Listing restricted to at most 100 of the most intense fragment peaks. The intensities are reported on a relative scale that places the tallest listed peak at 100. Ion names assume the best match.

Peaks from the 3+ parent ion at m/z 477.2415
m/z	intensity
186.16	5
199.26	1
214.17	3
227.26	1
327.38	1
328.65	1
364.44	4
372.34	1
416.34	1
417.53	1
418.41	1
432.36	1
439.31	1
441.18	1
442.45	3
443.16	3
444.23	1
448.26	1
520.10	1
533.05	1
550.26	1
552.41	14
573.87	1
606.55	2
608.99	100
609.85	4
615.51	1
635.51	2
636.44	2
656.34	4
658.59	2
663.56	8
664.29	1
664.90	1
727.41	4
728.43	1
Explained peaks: 608.99 y10++ | 552.41 y9++ | 186.16 a2 | 443.16 y7++ | 214.17 b2 | 635.51 y5
ID: NVLFAHLDESER
P(correct): 99%
Mods: none
Molecular formula: C62H96N18O21
Mass error: +2.0 ppm
Matched intensity: 69%
Bonds covered: 4 of 11
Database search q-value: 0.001
Neutral mass: 1428.703 Da
Residues whose order the peaks leave open: N1-V2, F4-A5, H6-L7, D8-R12

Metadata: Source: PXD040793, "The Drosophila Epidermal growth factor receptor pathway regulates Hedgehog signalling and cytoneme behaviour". Sample origin: Drosophila melanogaster. Conditions of this sample: material: whole larvae; genotype: act-Gal4, Gal80ts > UAS-Ihog-RFP; treatment: RFP-Trap pull-down of Ihog-RFP; time: 18 h transgene expression; extract: RFP-Trap immunoprecipitate. Cleaved with trypsin. Tandem mass spectra were obtained on LTQ Orbitrap Velos by means of CID fragmentation. Low-resolution MS/MS; allow 0.5 m/z on fragment masses.